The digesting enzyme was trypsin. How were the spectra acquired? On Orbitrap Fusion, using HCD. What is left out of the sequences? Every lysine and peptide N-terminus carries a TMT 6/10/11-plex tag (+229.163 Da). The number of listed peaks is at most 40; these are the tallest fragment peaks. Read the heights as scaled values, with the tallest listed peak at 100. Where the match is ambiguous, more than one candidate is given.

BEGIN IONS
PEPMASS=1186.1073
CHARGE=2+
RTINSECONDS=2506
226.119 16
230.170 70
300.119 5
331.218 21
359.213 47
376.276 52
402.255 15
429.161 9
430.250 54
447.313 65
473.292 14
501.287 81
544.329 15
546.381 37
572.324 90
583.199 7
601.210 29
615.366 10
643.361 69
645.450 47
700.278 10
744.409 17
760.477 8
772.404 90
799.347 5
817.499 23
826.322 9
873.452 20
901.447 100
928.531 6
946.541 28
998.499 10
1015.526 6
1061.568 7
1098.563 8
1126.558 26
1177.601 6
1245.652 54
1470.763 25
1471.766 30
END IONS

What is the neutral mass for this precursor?
2370.200 Da; that is (m/z − 1.00728) times 2.

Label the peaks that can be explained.
ion	m/z
y1 +K	376.28
y2 +A	447.31
y3 +V	546.38
y4 +V	645.45
y5 +D	760.48
y6 +G	817.50
y7 +E	946.54
y8 +D	1061.57
y10 +PS	1245.65
y12 +PQ	1470.76
b1 +E	359.21
b2 +A	430.25
b3 +A	501.29
b4 +A	572.32
b5 +A	643.36
b6 +E	772.40
b7 +E	901.45
b8 +P	998.50
b9 +Q	1126.56
y7-H2O	928.53
a1	331.22
a2	402.26
a3	473.29
a4	544.33
a5	615.37
a6	744.41
a7	873.45
a9	1098.56
p-NH3^2	1177.60
internal PQ	226.12
internal PSD	300.12
internal PSDE	429.16
internal PSDEGD	601.21
intact tag	230.17
y12 13C	1471.77

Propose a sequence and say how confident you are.
EAAAAEEPQPSDEGDVVAK
How sure: 0.99

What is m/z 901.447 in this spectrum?
The ion b7 accounts for m/z 901.447: the first 7 residues (EAAAAEE), charge 1+.

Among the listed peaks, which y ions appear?
y1, y2, y3, y4, y5, y6, y7, y8, y10 and y12.